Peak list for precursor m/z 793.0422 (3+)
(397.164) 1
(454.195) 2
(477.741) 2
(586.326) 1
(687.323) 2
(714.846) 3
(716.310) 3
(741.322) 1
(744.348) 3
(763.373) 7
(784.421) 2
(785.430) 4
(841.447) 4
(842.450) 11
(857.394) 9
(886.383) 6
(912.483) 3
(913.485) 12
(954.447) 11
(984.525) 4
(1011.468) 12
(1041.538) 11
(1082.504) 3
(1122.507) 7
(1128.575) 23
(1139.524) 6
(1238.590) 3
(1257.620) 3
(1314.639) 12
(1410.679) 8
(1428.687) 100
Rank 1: GDTGAKGEP[+15.9949]GPVGVQGPP[+15.9949]GPAGEEGK
Estimated probability: 0.40
Other candidates: none found
Peak annotations:
  687.323 y7
  744.348 y8
  857.394 y9
  954.447 y10
  1011.468 y11
  716.310 b8
  886.383 b10
  1082.504 b12
  1139.524 b13
  1238.590 b14
  1122.507 b13-NH3
  397.164 int EP[+15.9949]GP

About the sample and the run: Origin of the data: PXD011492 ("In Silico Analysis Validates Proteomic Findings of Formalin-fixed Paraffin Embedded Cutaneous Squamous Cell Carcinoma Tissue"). The material is from Homo sapiens. For digestion, trypsin was used. MS/MS acquired on LTQ Orbitrap.